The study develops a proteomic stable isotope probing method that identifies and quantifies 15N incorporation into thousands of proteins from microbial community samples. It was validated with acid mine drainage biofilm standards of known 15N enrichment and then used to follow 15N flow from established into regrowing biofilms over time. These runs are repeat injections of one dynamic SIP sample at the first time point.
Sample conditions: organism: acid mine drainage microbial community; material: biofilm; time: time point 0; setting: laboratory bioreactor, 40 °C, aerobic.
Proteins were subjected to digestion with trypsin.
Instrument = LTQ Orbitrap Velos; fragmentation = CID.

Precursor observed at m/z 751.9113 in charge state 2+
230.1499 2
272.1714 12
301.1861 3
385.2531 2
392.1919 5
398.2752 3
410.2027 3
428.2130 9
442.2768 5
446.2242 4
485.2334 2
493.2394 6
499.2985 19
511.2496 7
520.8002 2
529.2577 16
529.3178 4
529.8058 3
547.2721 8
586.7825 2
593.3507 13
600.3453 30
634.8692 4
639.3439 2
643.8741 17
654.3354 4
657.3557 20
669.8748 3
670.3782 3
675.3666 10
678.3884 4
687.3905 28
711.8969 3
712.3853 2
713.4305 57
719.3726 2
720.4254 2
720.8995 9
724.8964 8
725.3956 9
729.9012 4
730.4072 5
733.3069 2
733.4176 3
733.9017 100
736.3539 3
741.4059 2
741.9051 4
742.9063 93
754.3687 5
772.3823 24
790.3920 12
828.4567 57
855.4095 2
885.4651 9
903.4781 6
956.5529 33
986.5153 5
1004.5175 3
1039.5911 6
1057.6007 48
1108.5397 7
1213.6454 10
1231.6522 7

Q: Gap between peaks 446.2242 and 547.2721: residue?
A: That is a gap of 101.0479, so it matches threonine (T) (residue mass 101.0477).

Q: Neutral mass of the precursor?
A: Neutral mass: 1501.808 Da; formula: (m/z − 1.00728) × 2.

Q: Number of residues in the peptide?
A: Number of residues: 14.

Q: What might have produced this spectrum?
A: ESTKTKDITGGLPR, 0.99

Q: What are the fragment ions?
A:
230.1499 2 int(TK)
272.1714 12 y2
301.1861 3 ?
385.2531 2 y3
392.1919 5 ?
398.2752 3 ?
410.2027 3 ?
428.2130 9 b4-H2O
442.2768 5 y4
446.2242 4 b4
485.2334 2 ?
493.2394 6 ?
499.2985 19 y5
511.2496 7 ?
520.8002 2 ?
529.2577 16 b5-H2O
529.3178 4 ?
529.8058 3 ?
547.2721 8 b5
586.7825 2 ?
593.3507 13 y11^2+
600.3453 30 y6
634.8692 4 y12-H2O^2+
639.3439 2 ?
643.8741 17 y12^2+
654.3354 4 ?
657.3557 20 b6-H2O
669.8748 3 ?
670.3782 3 ?
675.3666 10 b6
678.3884 4 y13-H2O^2+
687.3905 28 y13^2+
711.8969 3 ?
712.3853 2 ?
713.4305 57 y7
719.3726 2 ?
720.4254 2 ?
720.8995 9 ?
724.8964 8 ?
725.3956 9 ?
729.9012 4 ?
730.4072 5 ?
733.3069 2 ?
733.4176 3 ?
733.9017 100 ?
736.3539 3 ?
741.4059 2 ?
741.9051 4 ?
742.9063 93 prec-H2O^2+
754.3687 5 ?
772.3823 24 b7-H2O
790.3920 12 b7
828.4567 57 y8
855.4095 2 ?
885.4651 9 b8-H2O
903.4781 6 b8
956.5529 33 y9
986.5153 5 b9-H2O
1004.5175 3 b9
1039.5911 6 y10-H2O
1057.6007 48 y10
1108.5397 7 ?
1213.6454 10 b12-H2O
1231.6522 7 b12